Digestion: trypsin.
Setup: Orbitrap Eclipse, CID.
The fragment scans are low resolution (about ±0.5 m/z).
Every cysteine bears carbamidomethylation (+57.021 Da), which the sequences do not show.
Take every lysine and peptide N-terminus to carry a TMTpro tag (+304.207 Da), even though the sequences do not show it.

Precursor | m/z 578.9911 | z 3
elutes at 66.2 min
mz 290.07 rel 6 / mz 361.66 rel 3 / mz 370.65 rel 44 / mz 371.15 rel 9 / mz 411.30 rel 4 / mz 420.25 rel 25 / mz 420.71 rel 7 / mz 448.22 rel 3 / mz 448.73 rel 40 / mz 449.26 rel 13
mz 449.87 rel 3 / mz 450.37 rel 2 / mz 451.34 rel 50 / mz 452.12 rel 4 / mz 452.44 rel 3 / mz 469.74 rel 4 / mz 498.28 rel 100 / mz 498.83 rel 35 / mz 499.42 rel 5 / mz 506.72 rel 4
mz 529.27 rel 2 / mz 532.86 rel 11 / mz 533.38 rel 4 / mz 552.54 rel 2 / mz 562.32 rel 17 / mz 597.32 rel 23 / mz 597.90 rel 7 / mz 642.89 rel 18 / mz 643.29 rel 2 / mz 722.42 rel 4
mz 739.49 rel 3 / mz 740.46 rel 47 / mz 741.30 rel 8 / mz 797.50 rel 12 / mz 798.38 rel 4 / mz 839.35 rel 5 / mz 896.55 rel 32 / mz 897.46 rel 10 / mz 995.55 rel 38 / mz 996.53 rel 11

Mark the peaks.
mz,ion
498.28,b6++
451.34,y1
740.46,y3
370.65,y3++
448.73,b5++
995.55,b6
896.55,b5
420.25,y4++
642.89,b8++
562.32,y2-H2O
797.50,b4
996.53,b6 isotope
897.46,b5 isotope
741.30,y3 isotope
839.35,y4
411.30,y4-H2O++
469.74,y5++
722.42,y3-H2O
798.38,b4 isotope

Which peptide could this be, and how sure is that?
#1 VTYEVVCEK | 0.99

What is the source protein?
Phosphate-binding protein (KY5_3809, A0A291QBG6), residues 316 to 324.